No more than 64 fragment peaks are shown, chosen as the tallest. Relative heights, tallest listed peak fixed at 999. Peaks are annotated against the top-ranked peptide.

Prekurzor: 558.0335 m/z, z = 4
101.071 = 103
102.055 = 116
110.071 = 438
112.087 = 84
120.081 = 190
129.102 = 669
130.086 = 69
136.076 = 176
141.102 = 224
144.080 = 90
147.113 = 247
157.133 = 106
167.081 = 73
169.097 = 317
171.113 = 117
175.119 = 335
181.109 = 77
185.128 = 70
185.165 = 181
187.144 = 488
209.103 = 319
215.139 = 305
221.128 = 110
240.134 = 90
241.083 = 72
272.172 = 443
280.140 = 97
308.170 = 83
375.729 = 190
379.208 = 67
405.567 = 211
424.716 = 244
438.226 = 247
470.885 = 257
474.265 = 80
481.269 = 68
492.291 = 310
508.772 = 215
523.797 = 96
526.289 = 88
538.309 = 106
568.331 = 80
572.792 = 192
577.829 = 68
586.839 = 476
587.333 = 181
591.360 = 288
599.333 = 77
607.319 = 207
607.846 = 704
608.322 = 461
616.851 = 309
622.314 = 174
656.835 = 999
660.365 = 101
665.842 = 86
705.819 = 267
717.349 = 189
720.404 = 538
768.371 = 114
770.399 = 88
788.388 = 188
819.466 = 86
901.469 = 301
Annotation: Imm-Q = 101.071, Imm-E = 102.055, Imm-H = 110.071, Imm-R-NH3 = 112.087, y1 = 175.119, a2 = 185.165, y2 = 272.172, int AHA = 280.140, int VAH = 308.170, y6-H3PO4++ = 375.729, int VAHA = 379.208, y6++ = 424.716, y11+++ = 470.885, b5 = 492.291, y9-H3PO4++ = 572.792, b6 = 591.360, b12-NH3++ = 599.333, b12++ = 607.846, y11-H3PO4++ = 656.835, y11++ = 705.819, b7 = 720.404, b8 = 819.466
Ranked matches:
1. IVAHAVEVPAVQS[Phospho]PRRS[Phospho]PR - 99%
PTMs: phosphorylation on S13 and phosphorylation on S17
Formula: C90H155N31O31P2
Mass error: +3.1 ppm
Share of listed intensity explained: 43%
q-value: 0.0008
From protein: Sororin (CDCA5, Q96FF9)
Residues: 63-81
Precursor neutral mass: 2228.105 Da

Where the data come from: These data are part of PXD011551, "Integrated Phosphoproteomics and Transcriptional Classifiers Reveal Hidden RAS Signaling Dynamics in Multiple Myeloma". The sample was taken from Homo sapiens. The sample: health: multiple myeloma; strain: AMO-1; extract: phosphopeptide enrichment (Fe3+-IMAC). Digestion: trypsin. Run on Q Exactive Plus, fragmented with HCD.